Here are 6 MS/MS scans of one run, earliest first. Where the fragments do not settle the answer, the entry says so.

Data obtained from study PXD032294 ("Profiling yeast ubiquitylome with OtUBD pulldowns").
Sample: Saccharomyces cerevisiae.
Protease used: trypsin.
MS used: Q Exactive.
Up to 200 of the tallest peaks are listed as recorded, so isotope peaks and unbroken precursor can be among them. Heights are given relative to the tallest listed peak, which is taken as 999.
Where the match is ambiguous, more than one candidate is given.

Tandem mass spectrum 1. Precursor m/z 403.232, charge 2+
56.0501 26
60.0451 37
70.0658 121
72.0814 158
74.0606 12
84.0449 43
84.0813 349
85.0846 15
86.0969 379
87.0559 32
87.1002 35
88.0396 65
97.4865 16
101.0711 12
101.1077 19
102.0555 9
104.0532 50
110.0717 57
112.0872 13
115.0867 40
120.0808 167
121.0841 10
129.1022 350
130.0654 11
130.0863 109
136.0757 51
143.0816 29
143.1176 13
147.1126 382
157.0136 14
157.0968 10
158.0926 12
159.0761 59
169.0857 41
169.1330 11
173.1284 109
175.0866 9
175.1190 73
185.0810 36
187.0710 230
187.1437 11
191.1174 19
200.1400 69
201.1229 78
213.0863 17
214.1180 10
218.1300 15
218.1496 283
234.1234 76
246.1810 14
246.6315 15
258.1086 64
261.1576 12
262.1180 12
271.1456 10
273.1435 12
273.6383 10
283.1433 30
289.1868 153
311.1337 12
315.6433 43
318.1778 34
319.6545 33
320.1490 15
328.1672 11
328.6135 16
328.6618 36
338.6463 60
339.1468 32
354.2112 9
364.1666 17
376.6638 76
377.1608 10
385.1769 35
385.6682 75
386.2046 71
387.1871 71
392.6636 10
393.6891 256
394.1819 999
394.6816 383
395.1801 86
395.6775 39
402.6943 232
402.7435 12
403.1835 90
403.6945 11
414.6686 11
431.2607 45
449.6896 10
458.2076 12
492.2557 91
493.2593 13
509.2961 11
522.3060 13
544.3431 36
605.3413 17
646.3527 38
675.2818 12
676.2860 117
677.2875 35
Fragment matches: 147.1126 [y1 +K]; 261.1576 [y2 +N]; 318.1778 [y3 +G]; 431.2607 [y4 +L]; 544.3431 [y5 +L]; 262.1180 [b2 +NF]; 129.1022 [y1-H2O]; 130.0863 [y1-NH3]; 87.0559 [a1]; 234.1234 [a2]; 84.0813 [Imm-K-NH3]; 86.0969 [Imm-L/I]; 101.1077 [Imm-K]; 120.0808 [Imm-F]; 85.0846 [Imm-K-NH3 isotope]; 87.1002 [Imm-L/I isotope]; 121.0841 [Imm-F isotope]
Ranking:
#1 NFLLGNK: 70%

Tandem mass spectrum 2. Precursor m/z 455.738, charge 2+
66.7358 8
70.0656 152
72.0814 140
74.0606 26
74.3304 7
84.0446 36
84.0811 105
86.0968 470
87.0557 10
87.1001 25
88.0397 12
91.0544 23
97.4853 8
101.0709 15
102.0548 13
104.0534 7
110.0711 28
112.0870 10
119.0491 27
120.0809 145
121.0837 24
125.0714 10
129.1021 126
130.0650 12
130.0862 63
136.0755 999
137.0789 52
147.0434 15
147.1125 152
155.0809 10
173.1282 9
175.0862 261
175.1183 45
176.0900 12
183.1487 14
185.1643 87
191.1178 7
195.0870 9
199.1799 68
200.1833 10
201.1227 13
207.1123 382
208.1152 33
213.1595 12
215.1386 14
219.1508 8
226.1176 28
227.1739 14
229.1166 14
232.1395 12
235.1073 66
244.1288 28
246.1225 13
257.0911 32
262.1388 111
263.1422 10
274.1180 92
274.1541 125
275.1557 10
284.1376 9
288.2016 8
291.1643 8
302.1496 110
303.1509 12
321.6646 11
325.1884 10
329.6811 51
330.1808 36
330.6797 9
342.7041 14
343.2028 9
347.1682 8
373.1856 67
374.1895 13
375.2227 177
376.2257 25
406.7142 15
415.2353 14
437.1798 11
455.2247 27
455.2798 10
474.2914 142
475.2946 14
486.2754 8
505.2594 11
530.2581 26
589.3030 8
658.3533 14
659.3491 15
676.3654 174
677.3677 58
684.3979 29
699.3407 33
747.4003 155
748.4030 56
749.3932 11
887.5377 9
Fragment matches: none made
Ranking: no peptide assigned

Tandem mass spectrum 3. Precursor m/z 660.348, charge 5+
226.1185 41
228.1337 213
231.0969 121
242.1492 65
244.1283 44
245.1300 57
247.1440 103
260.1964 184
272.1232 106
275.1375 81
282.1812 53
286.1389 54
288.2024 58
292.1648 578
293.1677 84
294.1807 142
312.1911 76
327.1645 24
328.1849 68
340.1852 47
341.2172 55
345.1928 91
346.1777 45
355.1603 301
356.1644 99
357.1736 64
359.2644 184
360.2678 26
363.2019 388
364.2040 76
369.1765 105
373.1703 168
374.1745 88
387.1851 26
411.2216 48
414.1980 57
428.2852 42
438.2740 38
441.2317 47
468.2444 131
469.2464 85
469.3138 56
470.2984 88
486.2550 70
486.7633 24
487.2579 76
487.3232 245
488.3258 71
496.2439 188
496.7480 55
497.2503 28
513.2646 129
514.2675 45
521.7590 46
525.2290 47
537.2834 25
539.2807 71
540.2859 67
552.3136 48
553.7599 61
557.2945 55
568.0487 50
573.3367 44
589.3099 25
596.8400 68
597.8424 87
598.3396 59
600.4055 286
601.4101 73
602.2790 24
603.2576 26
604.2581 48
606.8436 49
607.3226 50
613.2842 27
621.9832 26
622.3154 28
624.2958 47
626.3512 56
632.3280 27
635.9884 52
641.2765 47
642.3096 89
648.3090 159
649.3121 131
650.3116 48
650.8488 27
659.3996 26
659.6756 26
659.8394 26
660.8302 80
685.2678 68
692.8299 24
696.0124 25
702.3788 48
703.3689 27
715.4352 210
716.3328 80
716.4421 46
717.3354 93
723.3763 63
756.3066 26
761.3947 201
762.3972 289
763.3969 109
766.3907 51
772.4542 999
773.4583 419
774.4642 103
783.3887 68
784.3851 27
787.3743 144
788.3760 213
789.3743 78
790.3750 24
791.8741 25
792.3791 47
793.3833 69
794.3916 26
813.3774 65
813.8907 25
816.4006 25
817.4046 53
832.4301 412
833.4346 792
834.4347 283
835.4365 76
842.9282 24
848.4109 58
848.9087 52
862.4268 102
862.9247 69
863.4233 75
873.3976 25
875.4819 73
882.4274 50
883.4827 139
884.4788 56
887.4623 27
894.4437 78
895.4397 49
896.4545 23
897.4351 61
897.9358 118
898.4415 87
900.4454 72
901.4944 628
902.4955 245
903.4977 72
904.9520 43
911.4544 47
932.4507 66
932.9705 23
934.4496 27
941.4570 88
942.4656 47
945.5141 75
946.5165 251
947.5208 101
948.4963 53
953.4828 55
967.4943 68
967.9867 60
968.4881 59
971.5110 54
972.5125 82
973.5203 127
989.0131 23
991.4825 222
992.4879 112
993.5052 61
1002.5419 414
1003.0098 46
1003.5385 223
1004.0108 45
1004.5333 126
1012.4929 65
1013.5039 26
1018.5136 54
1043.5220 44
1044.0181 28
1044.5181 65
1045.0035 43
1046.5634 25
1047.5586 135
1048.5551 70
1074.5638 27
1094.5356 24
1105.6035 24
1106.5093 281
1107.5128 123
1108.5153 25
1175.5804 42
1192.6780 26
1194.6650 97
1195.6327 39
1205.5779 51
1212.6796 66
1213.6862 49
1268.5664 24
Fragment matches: none made
Ranking: unassigned

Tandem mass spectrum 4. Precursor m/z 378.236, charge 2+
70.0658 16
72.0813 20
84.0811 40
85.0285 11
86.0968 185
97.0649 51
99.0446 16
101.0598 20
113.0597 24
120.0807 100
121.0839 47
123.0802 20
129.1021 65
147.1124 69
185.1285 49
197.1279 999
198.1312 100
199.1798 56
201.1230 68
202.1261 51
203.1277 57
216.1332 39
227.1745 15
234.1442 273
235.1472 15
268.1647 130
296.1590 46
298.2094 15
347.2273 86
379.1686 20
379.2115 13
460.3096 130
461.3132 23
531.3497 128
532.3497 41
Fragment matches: none made
Ranking: not identified

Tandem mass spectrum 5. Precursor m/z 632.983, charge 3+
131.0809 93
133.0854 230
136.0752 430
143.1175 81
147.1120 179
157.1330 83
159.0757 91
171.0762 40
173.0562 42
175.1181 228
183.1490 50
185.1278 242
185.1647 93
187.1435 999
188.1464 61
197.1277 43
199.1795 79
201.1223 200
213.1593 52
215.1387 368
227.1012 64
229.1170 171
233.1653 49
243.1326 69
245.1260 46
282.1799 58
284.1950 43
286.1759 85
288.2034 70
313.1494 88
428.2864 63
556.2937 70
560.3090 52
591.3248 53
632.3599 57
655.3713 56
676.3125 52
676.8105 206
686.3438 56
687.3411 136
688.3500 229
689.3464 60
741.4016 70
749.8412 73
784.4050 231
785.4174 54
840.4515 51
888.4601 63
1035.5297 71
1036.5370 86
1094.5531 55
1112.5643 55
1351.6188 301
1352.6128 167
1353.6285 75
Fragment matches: none made
Ranking: unidentified

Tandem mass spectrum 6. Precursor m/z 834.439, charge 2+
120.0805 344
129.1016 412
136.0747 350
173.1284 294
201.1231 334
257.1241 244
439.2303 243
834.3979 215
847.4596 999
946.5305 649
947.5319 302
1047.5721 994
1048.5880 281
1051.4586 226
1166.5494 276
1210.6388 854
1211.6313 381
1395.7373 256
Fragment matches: 1210.6388 [y10]; 1395.7373 [y12 +AN]; 129.1016 [y1-H2O]
Ranking:
#1 KGSANEKLHQELGEK: 60%